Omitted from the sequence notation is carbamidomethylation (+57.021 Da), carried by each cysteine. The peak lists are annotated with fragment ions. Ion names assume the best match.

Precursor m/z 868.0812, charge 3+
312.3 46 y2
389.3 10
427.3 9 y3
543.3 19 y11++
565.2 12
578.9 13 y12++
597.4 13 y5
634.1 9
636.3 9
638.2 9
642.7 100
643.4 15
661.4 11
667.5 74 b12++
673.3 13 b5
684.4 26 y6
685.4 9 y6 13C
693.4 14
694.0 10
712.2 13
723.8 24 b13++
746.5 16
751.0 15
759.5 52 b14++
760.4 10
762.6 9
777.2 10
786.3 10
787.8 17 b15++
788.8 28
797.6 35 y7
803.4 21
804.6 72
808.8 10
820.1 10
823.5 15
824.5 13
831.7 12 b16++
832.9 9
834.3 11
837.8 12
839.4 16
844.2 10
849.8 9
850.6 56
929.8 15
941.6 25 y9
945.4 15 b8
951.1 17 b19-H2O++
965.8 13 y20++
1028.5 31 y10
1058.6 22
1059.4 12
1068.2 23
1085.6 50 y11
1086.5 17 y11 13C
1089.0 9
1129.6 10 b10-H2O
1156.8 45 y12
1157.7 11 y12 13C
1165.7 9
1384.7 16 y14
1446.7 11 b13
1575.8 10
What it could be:
#1 RHYTDSGQTTADLAGSGSLSVADHR	99%
Mods: none
Molecular formula: C106H168N36O41
Calculated mass: 2601.2168 Da
Bond coverage: 13 of 24
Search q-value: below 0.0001
Precursor neutral mass: 2601.222 Da
Order not shown by the fragments: R1-D5, S6-Q8, T9-A11, G17-S18, V21-A22, H24-R25

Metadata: The sample derives from Cutibacterium granulosum DSM 20700. Proteins were cut into peptides with trypsin. Instrument: Orbitrap Fusion Lumos, CID. The fragment scans are low resolution (about ±0.5 m/z).